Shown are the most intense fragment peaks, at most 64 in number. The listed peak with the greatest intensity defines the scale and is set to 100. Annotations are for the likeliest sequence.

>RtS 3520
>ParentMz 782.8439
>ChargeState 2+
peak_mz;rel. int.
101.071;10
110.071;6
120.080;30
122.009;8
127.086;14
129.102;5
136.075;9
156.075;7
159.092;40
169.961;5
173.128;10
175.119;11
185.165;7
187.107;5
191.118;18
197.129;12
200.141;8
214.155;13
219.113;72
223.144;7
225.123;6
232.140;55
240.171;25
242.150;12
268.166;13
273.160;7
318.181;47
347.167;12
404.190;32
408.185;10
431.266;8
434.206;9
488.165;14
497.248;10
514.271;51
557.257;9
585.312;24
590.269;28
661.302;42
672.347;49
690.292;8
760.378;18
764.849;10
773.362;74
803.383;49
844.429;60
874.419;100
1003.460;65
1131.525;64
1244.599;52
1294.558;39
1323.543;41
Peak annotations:
mz,ion
175.12,y1+
514.27,y5+
585.31,y6+
672.35,y7+
803.38,y8+
874.42,y9+
1323.54,y13+
242.15,b2+
497.25,y5-NH3+
225.12,b2-NH3+
488.17,b5-NH3+
101.07,a1+
214.16,a2+
159.09,Imm-W
Sequence: QLGC[Methylthio]GWAMSAPGNAR, probability 0.99
Molecular formula: C64H101N21O19S3 | Theoretical neutral mass: 1563.6745 Da | Precursor error: -0.8 ppm | Matched intensity: 32% | Residues whose order the peaks leave open: Q1-L2, G3-W6, P11-A14

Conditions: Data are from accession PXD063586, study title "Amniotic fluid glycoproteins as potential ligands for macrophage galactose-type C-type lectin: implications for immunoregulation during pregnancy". The specimen is from Homo sapiens. Sample details: material: amniotic fluid. The proteins had been digested by trypsin. Tandem mass spectra were obtained on Orbitrap Exploris 480.